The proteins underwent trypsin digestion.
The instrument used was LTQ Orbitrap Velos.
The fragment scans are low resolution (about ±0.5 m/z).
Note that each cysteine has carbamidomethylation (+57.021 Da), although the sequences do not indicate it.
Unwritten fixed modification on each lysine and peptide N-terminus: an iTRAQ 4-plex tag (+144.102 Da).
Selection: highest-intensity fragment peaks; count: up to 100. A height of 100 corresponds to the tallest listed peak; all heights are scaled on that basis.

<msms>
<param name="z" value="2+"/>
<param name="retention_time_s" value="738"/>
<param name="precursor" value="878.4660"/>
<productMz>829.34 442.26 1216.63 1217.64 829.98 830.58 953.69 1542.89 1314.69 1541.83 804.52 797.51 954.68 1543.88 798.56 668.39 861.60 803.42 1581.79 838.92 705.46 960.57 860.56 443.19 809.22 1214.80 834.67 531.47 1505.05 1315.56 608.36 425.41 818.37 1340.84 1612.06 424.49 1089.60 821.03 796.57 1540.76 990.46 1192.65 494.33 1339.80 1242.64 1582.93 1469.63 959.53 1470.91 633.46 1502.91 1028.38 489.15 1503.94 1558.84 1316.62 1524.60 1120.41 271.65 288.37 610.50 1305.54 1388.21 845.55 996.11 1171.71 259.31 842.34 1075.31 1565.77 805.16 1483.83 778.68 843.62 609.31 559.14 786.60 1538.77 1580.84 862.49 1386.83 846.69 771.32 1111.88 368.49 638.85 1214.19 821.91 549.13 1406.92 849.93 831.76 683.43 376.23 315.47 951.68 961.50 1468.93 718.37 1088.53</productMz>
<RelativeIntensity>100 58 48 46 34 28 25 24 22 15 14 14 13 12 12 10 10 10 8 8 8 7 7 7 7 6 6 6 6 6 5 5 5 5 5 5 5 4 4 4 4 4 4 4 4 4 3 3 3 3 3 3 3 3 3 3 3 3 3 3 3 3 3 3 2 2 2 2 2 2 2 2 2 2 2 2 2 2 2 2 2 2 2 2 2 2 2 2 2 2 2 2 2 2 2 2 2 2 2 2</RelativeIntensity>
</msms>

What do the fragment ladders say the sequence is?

With m/z 878.4660 and charge 2+, the precursor has a neutral mass of 1754.917 Da.

y series from the C-terminal end, starting value H2O + H+ (19.018):
y2 288.37: +269.35 = a gap that may be L/I + R (this step gives no order)
y4 442.26: +153.89 = a gap that may be G + P (this step gives no order)
y? 609.31: +167.05 = an unresolved gap
y? 803.42: +194.11 = a gap that may be G + H, or P + P (this step gives no order)
y? 959.53: +156.11 = R
y? 1339.80: +380.27 = an unresolved gap
Remainder from the last y ion to MH+: 416.12 = K(+144.10) with the terminal +144.10

b series | from N-terminus | start H+ (1.007):
b? 531.47: +530.46 = a gap that may be K(+144.10) + N, after taking off the terminal +144.10 (this step gives no order)
b? 668.39: +136.92 = H
b? 797.51: +129.12 = E
b? 953.69: +156.18 = R
b? 1314.69: +361.00 = an unresolved gap
b? 1581.79: +267.10 = an unresolved gap
From the last b ion up to MH+ less water: 156.12 = R

Given the precursor mass, the b ion at 531.47 and the y ion at 1339.80 break bonds that are 114.34 apart: a mass that would fit N, or G + G
Given the precursor mass, the b ion at 1581.79 and the y ion at 288.37 break bonds that are 113.23 apart: L/I

Combined: K{114.34}HER{194.11}{167.05}{153.89}LR. These steps give only the mass of each gap. Leu and Ile weigh the same, so both are written L.

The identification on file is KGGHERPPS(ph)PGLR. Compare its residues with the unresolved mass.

114.34 Da is GG, whose residues add up to 114.043.
194.11 Da is PP, whose residues add up to 194.106.
167.05 Da is S(ph), whose residues add up to 166.998.
153.89 Da is PG, whose residues add up to 154.074.
The whole peptide comes to 1754.918 Da, against 1754.917 measured.

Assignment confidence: 0.99
What each peak is:
  288.37 y2
  442.26 y4
  443.19 y4 isotope
  531.47 b3
  608.36 y6-H3PO4
  609.31 y5
  668.39 b4
  705.46 y7-H3PO4
  797.51 b5
  803.42 y7
  829.34 precursor-H3PO4++
  861.60 y8-H3PO4
  862.49 y8-H3PO4 isotope
  953.69 b6
  954.68 b6 isotope
  959.53 y8
  1216.63 b9-H3PO4
  1217.64 b9-H3PO4 isotope
  1314.69 b9
  1315.56 b9 isotope
  1339.80 y12
  1483.83 b12-H3PO4
  1581.79 b12
  1582.93 b12 isotope